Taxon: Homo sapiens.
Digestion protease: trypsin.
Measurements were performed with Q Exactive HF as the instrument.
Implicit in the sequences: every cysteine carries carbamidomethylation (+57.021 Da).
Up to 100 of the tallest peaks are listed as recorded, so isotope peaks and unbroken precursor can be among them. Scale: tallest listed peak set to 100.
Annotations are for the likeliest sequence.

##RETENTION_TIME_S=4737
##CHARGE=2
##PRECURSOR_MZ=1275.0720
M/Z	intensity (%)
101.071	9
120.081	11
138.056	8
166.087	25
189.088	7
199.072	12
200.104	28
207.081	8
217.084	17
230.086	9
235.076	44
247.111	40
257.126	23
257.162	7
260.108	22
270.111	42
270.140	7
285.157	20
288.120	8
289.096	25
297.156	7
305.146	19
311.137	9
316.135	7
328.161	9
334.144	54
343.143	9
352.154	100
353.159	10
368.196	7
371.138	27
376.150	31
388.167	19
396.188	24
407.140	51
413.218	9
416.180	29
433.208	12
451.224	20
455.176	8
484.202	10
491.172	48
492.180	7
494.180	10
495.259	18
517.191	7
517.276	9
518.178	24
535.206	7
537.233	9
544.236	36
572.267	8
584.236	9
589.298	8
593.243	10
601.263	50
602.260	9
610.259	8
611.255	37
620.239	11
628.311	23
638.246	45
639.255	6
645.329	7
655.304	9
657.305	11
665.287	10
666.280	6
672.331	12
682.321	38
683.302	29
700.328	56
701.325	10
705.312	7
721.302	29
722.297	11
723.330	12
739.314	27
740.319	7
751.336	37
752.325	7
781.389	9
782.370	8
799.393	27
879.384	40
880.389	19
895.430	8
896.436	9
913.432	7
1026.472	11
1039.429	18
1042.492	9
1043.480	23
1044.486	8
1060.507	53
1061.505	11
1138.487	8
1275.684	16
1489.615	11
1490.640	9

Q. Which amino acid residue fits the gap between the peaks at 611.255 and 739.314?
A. Taking the difference yields 128.059, in agreement with glutamine (Q), residue mass 128.059.

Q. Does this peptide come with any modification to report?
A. Yes, this peptide carries oxidation on M20.

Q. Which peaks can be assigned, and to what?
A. [(352.154, "y3 +M[Oxidation]SV"), (451.224, "y4 +V"), (611.255, "y5 +C"), (739.314, "y6 +Q"), (217.084, "b2 +DT"), (288.120, "b3 +A"), (416.180, "b4 +Q"), (544.236, "b5 +Q"), (601.263, "b6 +G"), (700.328, "b7 +V"), (799.393, "b8 +V"), (913.432, "b9 +N"), (1060.507, "b10 +F"), (334.144, "y3-H2O"), (433.208, "y4-H2O"), (593.243, "y5-H2O"), (721.302, "y6-H2O"), (199.072, "b2-H2O"), (270.111, "b3-H2O"), (584.236, "b6-NH3"), (682.321, "b7-H2O"), (683.302, "b7-NH3"), (781.389, "b8-H2O"), (782.370, "b8-NH3"), (895.430, "b9-H2O"), (1042.492, "b10-H2O"), (1043.480, "b10-NH3"), (189.088, "a2"), (672.331, "a7"), (200.104, "internal-AQ"), (207.081, "internal-M[Oxidation]S-CO"), (235.076, "internal-M[Oxidation]S"), (247.111, "internal-VM[Oxidation]"), (257.126, "internal-QQ"), (260.108, "internal-CV"), (285.157, "internal-QGV"), (289.096, "internal-QC"), (328.161, "internal-AQQ"), (376.150, "internal-PYD"), (388.167, "internal-QCV"), (407.140, "internal-CVM[Oxidation]"), (413.218, "internal-QQGV"), (535.206, "internal-QCVM[Oxidation]"), (638.246, "internal-PYDDF"), (751.336, "internal-PYDDFI"), (101.071, "Q immonium"), (120.081, "F immonium"), (353.159, "y3 isotope"), (639.255, "internal-PYDDF isotope"), (701.325, "b7 isotope"), (740.319, "y6 isotope"), (896.436, "b9-H2O isotope"), (1044.486, "b10-NH3 isotope"), (1061.505, "b10 isotope")]

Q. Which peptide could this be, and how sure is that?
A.
#1 DTAQQGVVNFPYDDFIQCVM[Oxidation]SV (confidence 0.99)

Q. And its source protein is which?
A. Sorcin (SRI, P30626), residues 177 to 198.

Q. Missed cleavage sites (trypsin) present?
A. Zero.

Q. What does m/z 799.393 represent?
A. m/z 799.393 is due to b8, that is, the first 8 residues (DTAQQGVV), charge 1+.